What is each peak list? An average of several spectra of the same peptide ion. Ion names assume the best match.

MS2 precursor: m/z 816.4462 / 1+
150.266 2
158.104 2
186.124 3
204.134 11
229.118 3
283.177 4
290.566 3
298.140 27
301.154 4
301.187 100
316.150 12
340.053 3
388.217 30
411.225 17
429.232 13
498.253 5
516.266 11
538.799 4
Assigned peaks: 186.124 y2-H2O | 204.134 y2 | 229.118 b2 | 283.177 y3-H2O | 301.187 y3 | 316.150 b3 | 388.217 y4 | 411.225 b4-H2O | 429.232 b4 | 498.253 b5-H2O | 516.266 b5
Peptide call: S[Formyl]LSLSPGK
How sure: 80%
Runners-up: SLS[Formyl]LSPGK (prob. 15%)

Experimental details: Note that fragmentation was by HCD.